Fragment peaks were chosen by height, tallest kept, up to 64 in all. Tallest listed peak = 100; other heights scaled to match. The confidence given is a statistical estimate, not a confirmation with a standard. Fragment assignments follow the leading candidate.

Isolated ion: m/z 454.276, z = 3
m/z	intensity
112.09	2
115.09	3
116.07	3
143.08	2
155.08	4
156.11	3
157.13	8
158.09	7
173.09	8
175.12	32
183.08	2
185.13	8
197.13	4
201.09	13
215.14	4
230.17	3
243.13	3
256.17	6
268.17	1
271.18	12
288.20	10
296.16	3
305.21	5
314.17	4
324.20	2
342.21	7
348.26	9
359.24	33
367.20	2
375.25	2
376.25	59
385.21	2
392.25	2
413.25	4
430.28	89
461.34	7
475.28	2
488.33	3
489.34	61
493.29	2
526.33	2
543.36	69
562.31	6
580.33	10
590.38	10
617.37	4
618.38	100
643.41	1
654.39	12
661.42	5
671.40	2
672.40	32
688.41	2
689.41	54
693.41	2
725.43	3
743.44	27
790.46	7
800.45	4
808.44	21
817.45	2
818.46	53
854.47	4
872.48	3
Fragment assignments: 112.09 -> R-17 immonium; 115.09 -> internal AA-28; 143.08 -> internal AA; 157.13 -> internal LA-28; 158.09 -> y1-17; 173.09 -> internal EA-28; 175.12 -> y1; 183.08 -> internal EA-18; 185.13 -> internal LA; 201.09 -> internal EA; 215.14 -> internal LE-28; 243.13 -> internal LE; 256.17 -> internal LAA; 271.18 -> y2-17; 288.20 -> y2; 296.16 -> internal LEA-18; 305.21 -> whole tag; 314.17 -> internal LEA; 342.21 -> y3-17; 348.26 -> a1; 359.24 -> y3; 376.25 -> b1; 385.21 -> internal AELA; 413.25 -> y4-17; 430.28 -> y4; 461.34 -> a2; 489.34 -> b2; 526.33 -> y5-17; 543.36 -> y5; 590.38 -> a3; 618.38 -> b3; 654.39 -> y6-18; 661.42 -> a4; 671.40 -> b4-18; 672.40 -> y6; 689.41 -> b4; 725.43 -> y7-18; 743.44 -> y7; 790.46 -> a5; 800.45 -> b5-18; 818.46 -> b5; 854.47 -> y8-18; 872.48 -> y8
Peptide matches:
#1 [TMTpro]-ALEAELAALR | confident, 99%
Molecular formula: C54[13C]7H106N14[15N]2O18; Theoretical neutral mass: 1359.8047 Da; Share of listed intensity explained: 91%; Backbone bonds with an ion: 9 of 9; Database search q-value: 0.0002; Neutral mass: 1359.806 Da

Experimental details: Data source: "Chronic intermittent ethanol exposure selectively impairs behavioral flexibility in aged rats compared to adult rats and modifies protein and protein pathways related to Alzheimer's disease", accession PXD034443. Sample source (organism): Rattus norvegicus. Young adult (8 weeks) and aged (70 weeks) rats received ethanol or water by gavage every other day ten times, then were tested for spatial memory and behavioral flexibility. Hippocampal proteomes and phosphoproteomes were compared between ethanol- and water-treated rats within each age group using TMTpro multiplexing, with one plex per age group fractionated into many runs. Sample conditions: material: hippocampus; time: young adult (8 weeks old at start); tmt mix: ethanol gavage and water gavage rats; fraction: 23. Digestion of the proteins employed trypsin. Measured on Q Exactive HF.